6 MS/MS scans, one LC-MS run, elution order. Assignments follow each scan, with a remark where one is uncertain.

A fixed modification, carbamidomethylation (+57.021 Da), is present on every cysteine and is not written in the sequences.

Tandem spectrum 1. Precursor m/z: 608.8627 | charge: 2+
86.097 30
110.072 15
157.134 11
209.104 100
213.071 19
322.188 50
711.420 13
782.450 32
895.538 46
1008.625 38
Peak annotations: 711.420 (y7), 782.450 (y8), 895.538 (y9), 1008.625 (y10), 209.104 (b2), 322.188 (b3), 86.097 (Imm-L/I), 110.072 (Imm-H)
Best candidate: AHLIATIAPGPR - good
Modifications: none
Residues whose order the peaks leave open: A1-H2, T6-R12

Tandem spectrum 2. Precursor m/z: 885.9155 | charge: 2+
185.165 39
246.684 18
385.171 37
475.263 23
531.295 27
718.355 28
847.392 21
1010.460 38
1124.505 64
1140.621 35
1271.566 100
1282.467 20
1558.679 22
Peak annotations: 475.263 (y5), 718.355 (y7), 847.392 (y8), 1010.460 (y9), 1124.505 (y10), 1271.566 (y11), 1558.679 (y14), 185.165 (a2)
Best candidate: LVDTAFNYENEGSVGR - good
Modifications: none
Residues whose order the peaks leave open: L1-V2, D3-A5, N10-E11, G12-R16

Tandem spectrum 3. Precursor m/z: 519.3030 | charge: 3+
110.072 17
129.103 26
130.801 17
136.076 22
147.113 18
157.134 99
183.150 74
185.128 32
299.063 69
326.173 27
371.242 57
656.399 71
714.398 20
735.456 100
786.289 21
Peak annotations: 371.242 (y3), 735.456 (y7), 185.128 (b2), 157.134 (a2), 326.173 (int EVP), 110.072 (Imm-H)
Best candidate: ALASLHEVPGPIPVR - tentative

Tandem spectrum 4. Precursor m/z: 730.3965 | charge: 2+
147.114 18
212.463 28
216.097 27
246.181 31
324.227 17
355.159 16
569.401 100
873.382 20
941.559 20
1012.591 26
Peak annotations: 147.114 (y1), 246.181 (y2), 569.401 (y5), 941.559 (y9), 1012.591 (y10), 216.097 (b2), 873.382 (b9-H2O), 324.227 (int PII)
Best candidate: QSTMAESGVPIIVK - good
Modifications: none
Residues whose order the peaks leave open: Q1-S2, T3-M4, E6-V9, P10-I12

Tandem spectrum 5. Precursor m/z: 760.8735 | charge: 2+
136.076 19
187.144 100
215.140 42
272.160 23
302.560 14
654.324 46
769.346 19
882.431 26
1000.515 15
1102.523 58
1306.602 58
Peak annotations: 654.324 (y6), 769.346 (y7), 882.431 (y8), 1102.523 (y10), 1306.602 (y12), 215.140 (b2), 272.160 (b3), 187.144 (a2), 136.076 (Imm-Y)
Best candidate: TLGFGYLDTGSAYR - good
Modifications: none
Residues whose order the peaks leave open: T1-L2, G5-Y6, T9-R14

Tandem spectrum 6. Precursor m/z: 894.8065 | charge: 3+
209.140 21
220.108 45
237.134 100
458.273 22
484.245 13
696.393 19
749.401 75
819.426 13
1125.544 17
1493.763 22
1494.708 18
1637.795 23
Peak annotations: 458.273 (y4), 749.401 (y7), 1125.544 (y10), 1493.763 (y14), 1637.795 (y16), 237.134 (b2), 819.426 (b8), 209.140 (a2)
Best candidate: VHPGTIDVLIGSPSAINFDGPHPSVR - good
Modifications: none
Residues whose order the peaks leave open: V1-H2, P3-V8, G11-S12, P13-I16, N17-D19, G20-H22, P23-R26

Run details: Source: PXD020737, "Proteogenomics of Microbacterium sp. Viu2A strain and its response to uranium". The material is from Microbacterium sp. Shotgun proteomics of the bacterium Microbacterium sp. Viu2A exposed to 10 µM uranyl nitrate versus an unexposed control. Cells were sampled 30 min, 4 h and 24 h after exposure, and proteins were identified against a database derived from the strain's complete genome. Recorded for this sample: strain: Viu2A. Proteolysis: trypsin. Source instrument: Q Exactive HF.